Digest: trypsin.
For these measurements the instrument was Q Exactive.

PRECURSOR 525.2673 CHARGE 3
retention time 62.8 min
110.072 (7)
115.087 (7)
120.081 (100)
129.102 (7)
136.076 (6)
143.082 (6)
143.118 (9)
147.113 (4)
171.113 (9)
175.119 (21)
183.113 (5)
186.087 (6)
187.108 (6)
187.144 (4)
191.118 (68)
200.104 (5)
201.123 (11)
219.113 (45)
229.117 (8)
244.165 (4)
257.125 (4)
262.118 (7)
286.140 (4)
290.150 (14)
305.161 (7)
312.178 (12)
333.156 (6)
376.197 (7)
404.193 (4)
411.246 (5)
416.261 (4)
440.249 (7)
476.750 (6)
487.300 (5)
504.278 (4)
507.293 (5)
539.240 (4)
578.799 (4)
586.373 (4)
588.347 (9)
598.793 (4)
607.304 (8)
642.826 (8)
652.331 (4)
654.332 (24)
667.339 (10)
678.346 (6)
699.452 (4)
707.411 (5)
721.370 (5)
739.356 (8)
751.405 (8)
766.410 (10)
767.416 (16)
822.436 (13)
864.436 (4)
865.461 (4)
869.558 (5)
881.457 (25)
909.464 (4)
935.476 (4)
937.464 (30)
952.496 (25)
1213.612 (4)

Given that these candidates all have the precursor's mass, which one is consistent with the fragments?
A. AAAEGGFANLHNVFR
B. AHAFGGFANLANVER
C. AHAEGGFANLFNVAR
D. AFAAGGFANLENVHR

D, which is AFAAGGFANLENVHR. b and y ions matched: 2 for A, 1 for B, 2 for C and 15 for D.

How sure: 0.99
Assignments: y1 175.119, y2 312.178, y3 411.246, y5 654.332, y6 767.416, y7 881.457, y8 952.496, y8++ 476.750, y10++ 578.799, y11 1213.612, y11++ 607.304, y12++ 642.826, y13++ 678.346, b2 219.113, b3 290.150, y7-NH3 864.436, y8-NH3 935.476, y11-NH3++ 598.793, a2 191.118, internal-AA-CO 115.087, internal-AA 143.082, internal-AN 186.087, internal-AAG 200.104, internal-AAGG 257.125, internal-GGF 262.118, internal-FAN 333.156, Imm-H 110.072, Imm-F 120.081